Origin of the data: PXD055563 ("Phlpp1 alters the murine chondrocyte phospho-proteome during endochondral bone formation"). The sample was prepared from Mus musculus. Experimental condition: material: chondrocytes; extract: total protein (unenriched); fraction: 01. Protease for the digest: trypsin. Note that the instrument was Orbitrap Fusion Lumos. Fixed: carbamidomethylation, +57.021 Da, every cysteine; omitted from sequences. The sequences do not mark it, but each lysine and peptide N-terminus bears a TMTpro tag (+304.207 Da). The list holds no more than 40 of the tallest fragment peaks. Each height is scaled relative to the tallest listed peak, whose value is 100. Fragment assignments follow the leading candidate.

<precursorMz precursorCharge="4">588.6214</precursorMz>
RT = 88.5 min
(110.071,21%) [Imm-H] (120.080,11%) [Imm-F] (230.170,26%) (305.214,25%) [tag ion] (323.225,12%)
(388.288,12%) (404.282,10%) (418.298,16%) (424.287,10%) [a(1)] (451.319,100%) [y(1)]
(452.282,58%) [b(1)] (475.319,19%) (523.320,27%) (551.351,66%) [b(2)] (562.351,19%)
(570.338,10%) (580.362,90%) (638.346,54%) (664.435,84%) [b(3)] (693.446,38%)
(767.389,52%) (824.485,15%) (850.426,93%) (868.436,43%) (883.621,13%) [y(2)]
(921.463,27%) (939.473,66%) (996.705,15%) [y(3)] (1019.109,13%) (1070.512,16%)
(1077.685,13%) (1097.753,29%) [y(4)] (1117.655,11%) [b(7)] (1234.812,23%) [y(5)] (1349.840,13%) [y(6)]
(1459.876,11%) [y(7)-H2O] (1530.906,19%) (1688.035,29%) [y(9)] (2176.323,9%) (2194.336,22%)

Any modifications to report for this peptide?
No, none to report.

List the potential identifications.
FVLPLQDHTIKK
Reliability: very high
Probable co-eluting peptide: FADETAMLEK, 3+, precursor 588.32. Ions: 523.320 -> b(2), 580.362 -> y(2), 638.346 -> b(3), 693.446 -> y(3), 767.389 -> b(4), 824.485 -> y(4), 868.436 -> b(5), 939.473 -> b(6), 1070.512 -> b(7)